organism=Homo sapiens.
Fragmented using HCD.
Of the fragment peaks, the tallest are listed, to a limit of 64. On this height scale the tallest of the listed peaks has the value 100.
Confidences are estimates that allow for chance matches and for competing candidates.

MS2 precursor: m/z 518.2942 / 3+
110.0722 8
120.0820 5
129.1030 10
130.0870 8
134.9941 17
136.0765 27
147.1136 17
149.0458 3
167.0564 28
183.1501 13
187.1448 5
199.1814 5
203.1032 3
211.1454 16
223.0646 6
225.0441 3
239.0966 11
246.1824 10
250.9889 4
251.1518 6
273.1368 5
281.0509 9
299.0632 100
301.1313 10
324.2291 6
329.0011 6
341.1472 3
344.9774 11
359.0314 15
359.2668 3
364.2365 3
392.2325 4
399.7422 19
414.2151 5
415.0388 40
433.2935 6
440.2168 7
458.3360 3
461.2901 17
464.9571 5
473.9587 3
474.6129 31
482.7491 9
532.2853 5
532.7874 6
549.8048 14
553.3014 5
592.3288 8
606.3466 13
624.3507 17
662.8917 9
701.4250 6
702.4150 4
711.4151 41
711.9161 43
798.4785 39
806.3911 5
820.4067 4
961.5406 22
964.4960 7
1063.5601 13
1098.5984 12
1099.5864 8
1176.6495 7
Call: MPIIHYPNEVIVK
Confidence: 99%
Molecular formula: C73H117N17O18S
Share of listed intensity explained: 50%
Bonds covered: 11 of 12
Organism: Homo sapiens
Order not shown by the fragments: N8-E9
Peak annotations: y1 = 147.11, y2 = 246.18, y3 = 359.27, y4 = 458.34, y6 = 701.43, y7 = 798.48, y7++ = 399.74, y8 = 961.54, y9 = 1098.60, y9++ = 549.80, y10++ = 606.35, y11++ = 662.89, y12++ = 711.42, y12+++ = 474.61, b5 = 592.33, y1-H2O = 129.10, y1-NH3 = 130.09, y12-H2O++ = 702.42, internal PII = 324.23, internal PNE = 341.15, internal IIH = 364.24, internal IHY = 414.22, internal PNEV = 440.22, internal PIIH = 461.29, internal PNEVI = 553.30, internal PIIHY = 624.35, immonium H = 110.07, immonium Y = 136.08, y12++ 13C = 711.92